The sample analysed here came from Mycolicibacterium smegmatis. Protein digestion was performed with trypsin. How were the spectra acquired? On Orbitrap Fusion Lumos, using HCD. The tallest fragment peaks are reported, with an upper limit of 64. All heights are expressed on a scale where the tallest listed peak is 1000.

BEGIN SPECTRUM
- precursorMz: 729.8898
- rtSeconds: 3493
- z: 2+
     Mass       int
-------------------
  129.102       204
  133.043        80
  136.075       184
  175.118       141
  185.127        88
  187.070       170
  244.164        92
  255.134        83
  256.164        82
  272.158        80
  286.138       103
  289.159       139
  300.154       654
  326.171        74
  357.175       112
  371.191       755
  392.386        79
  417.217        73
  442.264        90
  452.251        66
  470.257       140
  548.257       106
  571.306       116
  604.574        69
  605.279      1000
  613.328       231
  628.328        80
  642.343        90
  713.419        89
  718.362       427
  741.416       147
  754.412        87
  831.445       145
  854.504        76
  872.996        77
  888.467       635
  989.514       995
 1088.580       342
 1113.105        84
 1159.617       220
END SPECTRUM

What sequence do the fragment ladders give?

The precursor at m/z 729.8898 with charge 2+ has a neutral mass of 1457.765 Da.

Here is the y series, read from the C-terminus and starting from water plus a proton (19.018):
y1 175.118: +156.100 = R
y2 289.159: +114.041 = N
y3 417.217: +128.058 = Q
y4 548.257: +131.040 = M
y5 605.279: +57.022 = G
y6 718.362: +113.083 = L/I
y7 831.445: +113.083 = L/I
y8 888.467: +57.022 = G
y9 989.514: +101.047 = T
y10 1088.580: +99.066 = V
y11 1159.617: +71.037 = A
Between the last y ion and the whole peptide (MH+): 299.16 = maybe L/I + W; order not shown

Series: b; read from: N-terminus; start: a proton (1.007):
b? 187.070: +186.063 = maybe W, or A + D, or E + G; order not shown
b? 300.154: +113.084 = L/I
b? 371.191: +71.037 = A
b? 470.257: +99.066 = V
b? 571.306: +101.049 = T
b? 628.328: +57.022 = G
b? 741.416: +113.088 = L/I

Result: [gap 186.063]LAVTGLLGMQNR, incomplete where a mass is shown. L is written for L/I.

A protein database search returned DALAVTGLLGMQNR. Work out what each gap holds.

The gap of 186.063 is DA, calculated 186.064.
Total: 1457.766 Da calculated, 1457.765 Da from the precursor.

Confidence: 0.99
Fragment matches:
* 175.12 = y(1)
* 185.13 = AL internal
* 187.07 = b(2)
* 256.16 = ALA internal
* 272.16 = a(3)
* 289.16 = y(2)
* 300.15 = b(3)
* 371.19 = b(4)
* 417.22 = y(3)
* 442.26 = a(5)
* 452.25 = b(5)-H2O
* 470.26 = b(5)
* 548.26 = y(4)
* 571.31 = b(6)
* 605.28 = y(5)
* 628.33 = b(7)
* 713.42 = a(8)
* 718.36 = y(6)
* 741.42 = b(8)
* 831.45 = y(7)
* 888.47 = y(8)
* 989.51 = y(9)
* 1088.58 = y(10)
* 1159.62 = y(11)